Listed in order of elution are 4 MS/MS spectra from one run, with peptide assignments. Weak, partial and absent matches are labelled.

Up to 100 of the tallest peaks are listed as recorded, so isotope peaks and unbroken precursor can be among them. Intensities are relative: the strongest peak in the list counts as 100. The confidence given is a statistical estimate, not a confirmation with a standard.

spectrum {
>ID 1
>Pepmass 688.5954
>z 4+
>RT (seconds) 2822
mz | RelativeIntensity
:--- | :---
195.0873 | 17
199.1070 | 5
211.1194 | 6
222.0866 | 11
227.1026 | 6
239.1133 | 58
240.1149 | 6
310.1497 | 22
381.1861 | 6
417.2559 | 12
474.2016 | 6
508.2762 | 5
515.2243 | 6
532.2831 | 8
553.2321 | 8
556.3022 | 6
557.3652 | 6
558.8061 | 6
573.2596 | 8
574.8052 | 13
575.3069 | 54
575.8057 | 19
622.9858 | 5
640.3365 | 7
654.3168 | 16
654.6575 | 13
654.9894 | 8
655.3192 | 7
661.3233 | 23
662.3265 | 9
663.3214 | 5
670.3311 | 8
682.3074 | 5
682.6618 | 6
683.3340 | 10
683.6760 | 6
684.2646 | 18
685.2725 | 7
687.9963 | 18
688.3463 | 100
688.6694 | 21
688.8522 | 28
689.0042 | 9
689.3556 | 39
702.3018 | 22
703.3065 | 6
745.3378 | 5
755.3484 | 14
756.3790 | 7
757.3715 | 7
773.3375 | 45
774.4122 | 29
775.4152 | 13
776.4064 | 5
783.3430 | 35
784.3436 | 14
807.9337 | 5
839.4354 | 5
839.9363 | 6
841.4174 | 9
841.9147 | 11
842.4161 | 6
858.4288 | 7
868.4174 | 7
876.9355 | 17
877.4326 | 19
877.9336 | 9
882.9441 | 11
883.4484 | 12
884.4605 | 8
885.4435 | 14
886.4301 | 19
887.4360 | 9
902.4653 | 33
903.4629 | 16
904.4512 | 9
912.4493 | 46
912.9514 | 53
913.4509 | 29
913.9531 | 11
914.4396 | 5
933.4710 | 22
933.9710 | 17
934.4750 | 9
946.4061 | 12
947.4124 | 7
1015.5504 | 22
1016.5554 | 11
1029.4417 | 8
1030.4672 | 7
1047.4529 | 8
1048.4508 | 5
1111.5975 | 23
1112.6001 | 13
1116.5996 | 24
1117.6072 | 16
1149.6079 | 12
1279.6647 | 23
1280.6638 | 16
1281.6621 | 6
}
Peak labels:
- y5, 557.3652
- y11, 1111.5975
- y11(2+), 556.3022
- y16(2+), 839.4354
- y17(2+) +S, 882.9441
- y18(2+) +T, 933.4710
- b5, 573.2596
- b6 +E, 702.3018
- b7 +A, 773.3375
- b8 +I, 886.4301
- y15-NH3(2+), 757.3715
- b8-H2O, 868.4174
- a8, 858.4288
- b6 13C, 703.3065
- y16(2+) 13C, 839.9363
- y17(2+) 13C, 883.4484
- b8 13C, 887.4360
- y18(2+) 13C, 933.9710
- y18(2+) 13C2, 934.4750
- y11 13C, 1112.6001
Interpretation: RSEAEEAITSFN[-17.0265]GHKPPGSSEPITVK, doubtful, 25%
Observed mass: 2750.352 Da

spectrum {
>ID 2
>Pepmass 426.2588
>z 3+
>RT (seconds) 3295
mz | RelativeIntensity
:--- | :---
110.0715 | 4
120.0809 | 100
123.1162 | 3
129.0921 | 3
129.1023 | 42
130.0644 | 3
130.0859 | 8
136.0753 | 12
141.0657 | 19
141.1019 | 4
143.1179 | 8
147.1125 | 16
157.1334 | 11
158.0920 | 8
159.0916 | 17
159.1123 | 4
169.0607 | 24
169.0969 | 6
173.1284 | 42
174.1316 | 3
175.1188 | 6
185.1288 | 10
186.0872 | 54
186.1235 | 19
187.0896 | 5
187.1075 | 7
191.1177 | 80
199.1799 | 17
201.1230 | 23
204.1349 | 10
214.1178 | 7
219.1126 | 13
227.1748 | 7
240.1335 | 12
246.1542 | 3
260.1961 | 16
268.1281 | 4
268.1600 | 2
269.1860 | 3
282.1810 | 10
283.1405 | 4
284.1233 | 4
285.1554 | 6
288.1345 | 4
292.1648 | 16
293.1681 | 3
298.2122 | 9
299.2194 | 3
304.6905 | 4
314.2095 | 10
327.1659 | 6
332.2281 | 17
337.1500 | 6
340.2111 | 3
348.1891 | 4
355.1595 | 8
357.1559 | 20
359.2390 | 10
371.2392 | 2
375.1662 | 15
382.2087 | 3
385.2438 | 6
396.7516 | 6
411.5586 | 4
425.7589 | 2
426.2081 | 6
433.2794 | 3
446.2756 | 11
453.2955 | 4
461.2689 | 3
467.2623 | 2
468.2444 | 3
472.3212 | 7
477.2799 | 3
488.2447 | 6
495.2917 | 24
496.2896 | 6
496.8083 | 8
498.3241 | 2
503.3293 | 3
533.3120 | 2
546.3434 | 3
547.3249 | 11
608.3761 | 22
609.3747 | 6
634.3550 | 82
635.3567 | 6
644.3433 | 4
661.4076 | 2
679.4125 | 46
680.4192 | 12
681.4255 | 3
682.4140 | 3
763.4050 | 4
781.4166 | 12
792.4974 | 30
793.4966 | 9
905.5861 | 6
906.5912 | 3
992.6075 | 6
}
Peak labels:
- y1 +K, 147.1125
- y2 +G, 204.1349
- y3 +K, 332.2281
- y4 +Y, 495.2917
- y5 +L, 608.3761
- y5(2+), 304.6905
- y6 +A, 679.4125
- y6(2+), 340.2111
- y7 +L, 792.4974
- y7(2+), 396.7516
- y8 +L, 905.5861
- y8(2+), 453.2955
- y9 +S, 992.6075
- y9(2+), 496.8083
- y10(2+) +V, 546.3434
- b2 +AN, 186.0872
- b3 +V, 285.1554
- y1-H2O, 129.1023
- y1-NH3, 130.0859
- y2-H2O, 186.1235
- y2-NH3, 187.1075
- y4-H2O, 477.2799
- b2-NH3, 169.0607
- b3-NH3, 268.1281
- b4-NH3, 355.1595
- b5-H2O, 467.2623
- b5-NH3, 468.2444
- a2, 158.0920
- internal-LLA, 298.2122
- internal-SLL, 314.2095
- internal-ALY, 348.1891
- internal-SLLA, 385.2438
- imm Y, 136.0753
- b2 13C, 187.0896
- y5 13C, 609.3747
- y6 13C, 680.4192
- y6 13C2, 681.4255
- y7 13C, 793.4966
- y8 13C, 906.5912
Interpretation: ANVSLLALYKGK, confident, 99%
Theoretical neutral mass: 1275.7551 Da | Share of listed intensity explained: 40% | Bonds covered: 10 of 11 | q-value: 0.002 | Source protein: Small ribosomal subunit protein uS12 (Rps23, P62267) | Species: Mus musculus | Observed mass: 1275.755 Da | Termini: one end was not made by the enzyme

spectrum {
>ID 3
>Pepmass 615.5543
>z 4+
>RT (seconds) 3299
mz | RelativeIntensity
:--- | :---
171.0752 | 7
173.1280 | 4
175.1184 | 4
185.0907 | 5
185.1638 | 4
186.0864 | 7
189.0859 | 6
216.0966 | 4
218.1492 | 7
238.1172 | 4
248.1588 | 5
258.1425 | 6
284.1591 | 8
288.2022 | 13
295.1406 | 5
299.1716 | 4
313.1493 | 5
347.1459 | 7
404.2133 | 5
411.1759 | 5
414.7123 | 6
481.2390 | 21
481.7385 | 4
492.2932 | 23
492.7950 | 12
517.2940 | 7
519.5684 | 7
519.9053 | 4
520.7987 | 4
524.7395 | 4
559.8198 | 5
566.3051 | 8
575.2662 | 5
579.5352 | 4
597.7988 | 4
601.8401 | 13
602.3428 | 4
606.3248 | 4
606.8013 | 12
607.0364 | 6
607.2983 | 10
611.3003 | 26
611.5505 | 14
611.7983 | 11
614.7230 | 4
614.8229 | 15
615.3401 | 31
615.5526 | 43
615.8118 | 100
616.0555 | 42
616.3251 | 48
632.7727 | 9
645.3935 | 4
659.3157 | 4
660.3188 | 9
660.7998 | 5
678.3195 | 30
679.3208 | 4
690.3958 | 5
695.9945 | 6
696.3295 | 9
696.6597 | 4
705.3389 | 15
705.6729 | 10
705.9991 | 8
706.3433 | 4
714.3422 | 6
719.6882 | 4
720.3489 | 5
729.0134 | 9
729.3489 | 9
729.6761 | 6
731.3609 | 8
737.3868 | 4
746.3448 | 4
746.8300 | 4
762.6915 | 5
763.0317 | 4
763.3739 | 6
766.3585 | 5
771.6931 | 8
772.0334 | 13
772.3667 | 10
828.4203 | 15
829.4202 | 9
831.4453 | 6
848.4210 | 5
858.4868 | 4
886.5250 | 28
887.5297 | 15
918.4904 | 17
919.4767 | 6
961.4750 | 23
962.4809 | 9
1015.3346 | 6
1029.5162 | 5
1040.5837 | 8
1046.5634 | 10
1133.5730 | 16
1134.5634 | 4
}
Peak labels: no ion series assigned
Interpretation: unidentified
Observed mass: 2458.188 Da

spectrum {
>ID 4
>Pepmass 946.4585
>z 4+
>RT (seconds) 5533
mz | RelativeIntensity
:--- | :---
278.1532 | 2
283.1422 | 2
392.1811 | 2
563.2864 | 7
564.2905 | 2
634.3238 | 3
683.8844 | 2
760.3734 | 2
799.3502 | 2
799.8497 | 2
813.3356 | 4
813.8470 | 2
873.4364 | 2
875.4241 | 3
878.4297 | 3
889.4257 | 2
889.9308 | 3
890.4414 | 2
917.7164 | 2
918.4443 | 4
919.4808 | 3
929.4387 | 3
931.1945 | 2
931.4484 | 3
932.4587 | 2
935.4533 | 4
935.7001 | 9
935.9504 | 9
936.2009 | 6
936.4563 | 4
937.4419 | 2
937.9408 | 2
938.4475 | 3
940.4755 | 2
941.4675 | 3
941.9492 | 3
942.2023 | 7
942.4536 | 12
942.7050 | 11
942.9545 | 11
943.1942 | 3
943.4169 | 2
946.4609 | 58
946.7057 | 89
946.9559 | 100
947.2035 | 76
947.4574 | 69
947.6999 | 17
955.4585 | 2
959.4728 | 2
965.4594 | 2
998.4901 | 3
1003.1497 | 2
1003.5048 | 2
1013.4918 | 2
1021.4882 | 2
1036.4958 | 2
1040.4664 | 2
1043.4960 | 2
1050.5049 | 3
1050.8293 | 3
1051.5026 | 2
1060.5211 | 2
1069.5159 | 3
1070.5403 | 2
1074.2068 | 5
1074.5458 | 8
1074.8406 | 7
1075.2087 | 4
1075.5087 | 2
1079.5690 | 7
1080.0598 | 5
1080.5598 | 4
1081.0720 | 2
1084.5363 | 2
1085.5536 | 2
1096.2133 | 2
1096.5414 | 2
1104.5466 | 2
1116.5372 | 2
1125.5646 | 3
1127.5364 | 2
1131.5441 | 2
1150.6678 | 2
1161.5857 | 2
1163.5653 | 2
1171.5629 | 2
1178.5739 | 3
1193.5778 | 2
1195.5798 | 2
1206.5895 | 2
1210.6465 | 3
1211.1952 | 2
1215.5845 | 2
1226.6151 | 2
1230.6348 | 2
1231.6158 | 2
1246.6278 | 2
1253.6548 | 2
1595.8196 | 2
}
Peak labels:
- y2 +MK, 278.1532
- y5 +PST, 563.2864
- y6 +A, 634.3238
- y9 +TAL, 919.4808
- y16(2+), 929.4387
- y30(3+), 1069.5159
- y33(4+) +YAN, 889.4257
- b3 +DLY, 392.1811
- b26(3+), 955.4585
- b29(3+) +TAL, 1050.5049
- y21-NH3(2+), 1171.5629
- b8-NH3, 873.4364
- b9-H2O, 959.4728
- precursor-H2O(4+), 941.9492
- precursor-NH3(4+), 942.2023
- precursor(4+), 946.4609
- y5 13C, 564.2905
- precursor-NH3(4+) 13C, 942.4536
- precursor-NH3(4+) 13C2, 942.7050
- precursor-NH3(4+) 13C3, 942.9545
- precursor(4+) 13C, 946.7057
- precursor(4+) 13C2, 946.9559
- precursor(4+) 13C3, 947.2035
Interpretation: DLYANTVLSGGTTMYPGIADRMQKEITALAPSTMK, carrying a calcium ion in place of two protons (+37.947 Da) at an undetermined site, doubtful, 30%; alternatively DLYANTVLSGGTTMYPGLADRMQKEITALAPSTMK plus a calcium ion in place of two protons (+37.947 Da), site not determined, doubtful, 5%
Observed mass: 3781.805 Da

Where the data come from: The material is from Mus musculus. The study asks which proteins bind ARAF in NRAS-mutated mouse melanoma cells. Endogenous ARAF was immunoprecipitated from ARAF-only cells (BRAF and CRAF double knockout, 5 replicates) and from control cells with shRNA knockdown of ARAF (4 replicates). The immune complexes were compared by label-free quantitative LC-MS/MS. Proteins were cut into peptides with trypsin. The peptide ions were fragmented by HCD; the mass spectrometer was Q Exactive HF-X.